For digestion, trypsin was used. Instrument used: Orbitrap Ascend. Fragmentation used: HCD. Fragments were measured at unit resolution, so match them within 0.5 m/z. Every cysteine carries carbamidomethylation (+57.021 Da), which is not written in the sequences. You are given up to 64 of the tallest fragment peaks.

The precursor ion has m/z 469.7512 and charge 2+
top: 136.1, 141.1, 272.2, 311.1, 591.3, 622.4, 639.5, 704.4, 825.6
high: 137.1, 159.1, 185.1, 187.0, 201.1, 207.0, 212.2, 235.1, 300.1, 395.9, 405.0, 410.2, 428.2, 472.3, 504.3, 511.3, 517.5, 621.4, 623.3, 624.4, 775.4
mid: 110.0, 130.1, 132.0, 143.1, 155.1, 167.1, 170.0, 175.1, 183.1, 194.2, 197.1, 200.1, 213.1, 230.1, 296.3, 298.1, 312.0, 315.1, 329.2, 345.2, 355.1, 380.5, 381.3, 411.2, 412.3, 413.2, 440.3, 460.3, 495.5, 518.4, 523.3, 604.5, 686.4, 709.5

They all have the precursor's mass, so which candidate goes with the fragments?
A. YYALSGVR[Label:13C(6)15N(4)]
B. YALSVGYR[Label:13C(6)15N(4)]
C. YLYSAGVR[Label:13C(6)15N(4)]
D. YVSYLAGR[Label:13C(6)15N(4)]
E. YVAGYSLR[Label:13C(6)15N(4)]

Select B (YALSVGYR[Label:13C(6)15N(4)]). Matches (b and y ions) = 4 for A, 8 for B, 5 for C, 2 for D and 3 for E.

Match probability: 0.99
What each peak is: 167.1 is y1-18 | 185.1 is y1 | 207.0 is a2 | 235.1 is b2 | 296.3 is y5(2+) | 504.3 is y4 | 591.3 is y5 | 704.4 is y6 | 775.4 is y7